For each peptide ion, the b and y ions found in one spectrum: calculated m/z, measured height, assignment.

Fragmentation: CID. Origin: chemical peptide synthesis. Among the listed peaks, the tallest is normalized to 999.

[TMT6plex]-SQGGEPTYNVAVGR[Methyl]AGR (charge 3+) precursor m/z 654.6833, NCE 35
265.662	10	y5++
303.178	50	y3
315.196	20	y6++
317.202	70	b1
350.714	30	y7++
400.248	30	y8++
445.261	60	b2
457.270	50	y9++
473.294	30	y4
502.282	70	b3
530.316	110	y5
538.802	70	y10++
559.304	120	b4
629.384	210	y6
637.852	679	y12++
688.346	999	b5
700.421	140	y7
702.373	20	y13++
730.884	50	y14++
759.395	240	y15++
785.399	10	b6
799.490	40	y8
823.424	130	y16++
830.436	70	b14++
865.955	30	b15++
886.447	270	b7
894.466	430	b16++
913.533	30	y9
1049.510	80	b8
1076.596	10	y10
1163.553	100	b9
1262.621	20	b10
1274.696	10	y12
1333.659	10	b11

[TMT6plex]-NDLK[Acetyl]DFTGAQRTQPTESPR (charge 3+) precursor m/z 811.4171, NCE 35
272.172	20	y2
343.677	10	y6++
344.213	40	b1
359.204	120	y3
371.718	10	b4++
429.232	10	b5++
458.230	20	y8++
459.240	180	b2
488.246	20	y4
536.281	20	y9++
572.324	80	b3
581.801	10	b8++
589.294	40	y5
617.319	10	b9++
635.829	20	y11++
664.339	20	y12++
686.347	130	y6
714.863	20	y13++
742.430	90	b4
759.399	60	b11++
788.397	999	y14++
845.911	40	y15++
857.457	569	b5
873.952	160	b13++
915.453	90	y8
922.479	10	b14++
930.964	30	y16++
973.003	40	b15++
987.506	350	y17++
1004.525	40	b6
1037.524	380	b16++
1045.019	30	y18++
1081.040	100	b17++
1105.573	30	b7
1129.566	100	b18++
1162.594	20	b8
1233.631	30	b9
1361.690	10	b10

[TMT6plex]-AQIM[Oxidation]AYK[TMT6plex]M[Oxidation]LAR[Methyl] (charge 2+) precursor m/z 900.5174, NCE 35
260.172	20	y2
301.207	380	b1
429.266	849	b2
520.291	160	y4
520.810	60	y6++
542.350	999	b3
640.875	110	b7++
686.388	400	y9++
689.385	539	b4
714.393	80	b8++
750.417	230	y10++
760.422	330	b5
770.935	90	b9++
806.454	529	b10++
877.549	959	y5
923.486	140	b6
1040.612	559	y6
1111.650	340	y7
1258.685	380	y8
1280.744	210	b7
1371.769	490	y9
1427.779	190	b8
1499.828	110	y10
1540.863	50	b9
1611.900	509	b10